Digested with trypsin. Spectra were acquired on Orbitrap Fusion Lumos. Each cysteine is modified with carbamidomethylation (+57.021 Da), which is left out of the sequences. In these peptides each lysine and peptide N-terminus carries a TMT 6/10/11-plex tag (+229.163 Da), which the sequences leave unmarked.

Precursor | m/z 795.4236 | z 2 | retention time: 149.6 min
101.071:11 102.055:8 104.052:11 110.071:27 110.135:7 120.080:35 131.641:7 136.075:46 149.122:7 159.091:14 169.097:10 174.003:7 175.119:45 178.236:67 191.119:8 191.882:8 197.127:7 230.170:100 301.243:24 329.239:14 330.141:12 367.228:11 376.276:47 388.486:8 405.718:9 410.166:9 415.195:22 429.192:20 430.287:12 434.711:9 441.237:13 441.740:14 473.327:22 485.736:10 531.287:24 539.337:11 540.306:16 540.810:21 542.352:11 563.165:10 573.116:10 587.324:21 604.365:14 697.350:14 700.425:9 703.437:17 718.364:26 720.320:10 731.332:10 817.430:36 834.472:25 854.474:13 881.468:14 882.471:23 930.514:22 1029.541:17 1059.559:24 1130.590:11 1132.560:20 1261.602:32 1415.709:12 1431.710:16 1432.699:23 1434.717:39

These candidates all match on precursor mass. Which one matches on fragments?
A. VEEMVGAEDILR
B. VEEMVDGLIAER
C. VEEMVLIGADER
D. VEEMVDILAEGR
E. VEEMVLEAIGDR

Option E. b and y ions with a match: 8 for A, 8 for B, 9 for C, 8 for D and 12 for E.

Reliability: 99%
Identified fragments:
  102.055 immonium E
  104.052 immonium M
  175.119 y(1)
  230.170 intact tag
  301.243 a(1)
  329.239 b(1)
  330.141 y(3)-NH3
  430.287 a(2)
  531.287 y(5)
  587.324 b(3)
  718.364 b(4)
  817.430 b(5)
  854.474 y(8)-H2O
  930.514 b(6)
  1059.559 b(7)
  1130.590 b(8)
  1132.560 y(10)
  1261.602 y(11)
  1415.709 b(11)